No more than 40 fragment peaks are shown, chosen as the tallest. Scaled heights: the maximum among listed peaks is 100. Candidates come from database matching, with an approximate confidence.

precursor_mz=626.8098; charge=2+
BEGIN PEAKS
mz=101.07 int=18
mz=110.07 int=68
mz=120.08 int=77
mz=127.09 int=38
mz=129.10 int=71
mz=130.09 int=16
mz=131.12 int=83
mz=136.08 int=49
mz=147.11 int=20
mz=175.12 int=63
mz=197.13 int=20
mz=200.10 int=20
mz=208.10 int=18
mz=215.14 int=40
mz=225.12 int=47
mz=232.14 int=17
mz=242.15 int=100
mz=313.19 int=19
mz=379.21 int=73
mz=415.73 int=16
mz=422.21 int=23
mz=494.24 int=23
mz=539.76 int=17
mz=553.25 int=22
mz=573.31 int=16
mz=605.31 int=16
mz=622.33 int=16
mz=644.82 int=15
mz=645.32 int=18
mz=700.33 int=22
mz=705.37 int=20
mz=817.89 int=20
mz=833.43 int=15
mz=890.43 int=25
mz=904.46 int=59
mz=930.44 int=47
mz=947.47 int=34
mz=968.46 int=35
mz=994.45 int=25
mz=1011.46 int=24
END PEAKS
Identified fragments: {"175.12": "y1 +R", "232.14": "y2 +G", "379.21": "y3 +F", "494.24": "y4 +D", "1011.46": "y8", "242.15": "b2 +LQ", "313.19": "b3 +A", "947.47": "y8-64", "994.45": "y8-17", "225.12": "b2-17", "101.07": "imm(Q)", "120.08": "imm(F)"}
Sequence: LQAQM[+15.9949]K[+43.0058]DFGR
Certainty: less likely, 35%
Could also be: something else (more likely than not, 65%)
Precursor neutral mass: 1251.605 Da

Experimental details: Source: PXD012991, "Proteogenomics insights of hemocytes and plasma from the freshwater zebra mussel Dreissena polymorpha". The biological source of the sample is Dreissena polymorpha. The proteins were cleaved with trypsin. Mass spectrometer: Q Exactive.